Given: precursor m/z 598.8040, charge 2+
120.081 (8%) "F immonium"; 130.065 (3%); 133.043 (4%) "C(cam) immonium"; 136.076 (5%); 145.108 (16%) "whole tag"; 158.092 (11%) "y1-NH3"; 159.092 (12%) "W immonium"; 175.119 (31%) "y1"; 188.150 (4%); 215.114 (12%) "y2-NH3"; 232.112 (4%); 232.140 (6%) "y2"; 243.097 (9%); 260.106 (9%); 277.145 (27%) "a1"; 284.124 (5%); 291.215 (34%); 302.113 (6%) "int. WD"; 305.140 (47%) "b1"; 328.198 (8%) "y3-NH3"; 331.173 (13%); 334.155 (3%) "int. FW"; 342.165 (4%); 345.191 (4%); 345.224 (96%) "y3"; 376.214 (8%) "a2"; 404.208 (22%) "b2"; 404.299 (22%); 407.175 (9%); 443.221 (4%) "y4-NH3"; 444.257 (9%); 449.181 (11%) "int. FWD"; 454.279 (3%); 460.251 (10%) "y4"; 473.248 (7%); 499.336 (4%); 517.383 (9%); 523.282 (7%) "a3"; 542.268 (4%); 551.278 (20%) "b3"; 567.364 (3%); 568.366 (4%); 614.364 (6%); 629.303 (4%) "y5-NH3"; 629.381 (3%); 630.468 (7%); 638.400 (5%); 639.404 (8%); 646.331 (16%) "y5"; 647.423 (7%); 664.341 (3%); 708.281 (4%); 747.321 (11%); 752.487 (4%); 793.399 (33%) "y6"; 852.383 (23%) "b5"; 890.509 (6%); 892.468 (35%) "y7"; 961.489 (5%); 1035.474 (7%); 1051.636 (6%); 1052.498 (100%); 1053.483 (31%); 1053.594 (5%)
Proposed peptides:
* (itraq4)-C(cam)VFWDLGR 99%
Modifications: an iTRAQ 4-plex tag on the N-terminus and carbamidomethylation on C1
Chemical formula: C52[13C]3H81N14[15N]O13S
Calculated mass: 1195.5930 Da
Mass error: +0.4 ppm
Backbone bonds with an ion: 7 of 7
Protein: Adhesion G-protein coupled receptor G2 (Adgrg2, Q8CJ12)
Location: 562-569
Species: Mus musculus
Observed mass: 1195.593 Da
Residues the ladder does not order: none

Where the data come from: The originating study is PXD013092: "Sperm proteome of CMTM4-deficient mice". Sample from Mus musculus. Cleaved with trypsin. Which instrument? Q Exactive.